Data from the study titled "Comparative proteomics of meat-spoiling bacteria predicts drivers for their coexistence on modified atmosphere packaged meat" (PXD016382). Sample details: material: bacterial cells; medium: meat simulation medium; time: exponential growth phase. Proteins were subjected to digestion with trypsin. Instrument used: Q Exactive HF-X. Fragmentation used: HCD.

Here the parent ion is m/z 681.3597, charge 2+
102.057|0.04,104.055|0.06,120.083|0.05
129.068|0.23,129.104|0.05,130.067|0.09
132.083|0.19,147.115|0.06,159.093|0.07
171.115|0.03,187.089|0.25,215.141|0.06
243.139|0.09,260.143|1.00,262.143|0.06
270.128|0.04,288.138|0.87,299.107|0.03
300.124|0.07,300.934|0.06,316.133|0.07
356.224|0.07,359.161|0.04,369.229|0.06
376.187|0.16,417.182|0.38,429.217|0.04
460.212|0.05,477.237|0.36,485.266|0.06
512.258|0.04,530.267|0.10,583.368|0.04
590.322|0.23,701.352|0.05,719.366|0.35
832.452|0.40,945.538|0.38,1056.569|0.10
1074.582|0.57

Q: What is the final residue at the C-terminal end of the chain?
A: K = lysine.

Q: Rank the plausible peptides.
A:
1) TWELLEITNDK (99%)

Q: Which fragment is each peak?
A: 102.057 [imm(E)], 129.104 [y1-H2O], 147.115 [y1], 159.093 [imm(W)], 215.141 [internal IT], 243.139 [internal EL], 260.143 [a2], 262.143 [y2], 270.128 [b2-H2O], 288.138 [b2], 316.133 [internal WE], 356.224 [internal ELL], 359.161 [y3-NH3], 376.187 [y3], 417.182 [b3], 429.217 [internal WEL], 460.212 [y4-NH3], 477.237 [y4], 485.266 [internal ELLE], 512.258 [b4-H2O], 530.267 [b4], 590.322 [y5], 701.352 [y6-H2O], 719.366 [y6], 832.452 [y7], 945.538 [y8], 1056.569 [y9-H2O], 1074.582 [y9]